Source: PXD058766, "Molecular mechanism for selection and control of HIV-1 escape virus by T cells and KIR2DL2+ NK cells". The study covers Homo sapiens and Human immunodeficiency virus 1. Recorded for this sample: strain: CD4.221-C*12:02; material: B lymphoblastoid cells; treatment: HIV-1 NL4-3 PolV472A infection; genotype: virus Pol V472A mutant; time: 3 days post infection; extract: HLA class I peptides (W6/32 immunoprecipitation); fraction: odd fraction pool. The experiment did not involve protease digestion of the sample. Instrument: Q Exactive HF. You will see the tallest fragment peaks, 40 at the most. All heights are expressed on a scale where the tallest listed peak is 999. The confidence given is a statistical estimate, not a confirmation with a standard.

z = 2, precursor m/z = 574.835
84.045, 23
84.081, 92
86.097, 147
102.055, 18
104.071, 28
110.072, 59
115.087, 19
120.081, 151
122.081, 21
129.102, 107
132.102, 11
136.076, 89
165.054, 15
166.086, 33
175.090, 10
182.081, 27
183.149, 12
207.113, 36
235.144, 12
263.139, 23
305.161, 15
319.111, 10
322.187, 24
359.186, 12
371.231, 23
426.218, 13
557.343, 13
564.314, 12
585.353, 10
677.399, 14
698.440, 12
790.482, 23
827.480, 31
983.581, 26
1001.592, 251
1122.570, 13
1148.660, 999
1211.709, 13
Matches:
- MARLILERF, firm
Molecular formula: C52H89N15O12S | Monoisotopic mass: 1147.6536 Da | Share of listed intensity explained: 64% | Bonds covered: 6 of 8 | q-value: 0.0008 | Protein: CDAN1-interacting nuclease 1 (CDIN1, Q9Y2V0) | Position in protein: 99-107 | Organism: Homo sapiens | Precursor neutral mass: 1147.655 Da
Fragment matches: imm E-H2O = 84.045; imm L/I = 86.097; imm E = 102.055; imm F = 120.081; y1 = 166.086; a2 = 175.090; y2-NH3 = 305.161; y2 = 322.187; b3 = 359.186; y4 = 564.314; b5 = 585.353; y5 = 677.399; b6 = 698.440; y6 = 790.482; b7 = 827.480; b8 = 983.581; precursor = 1148.660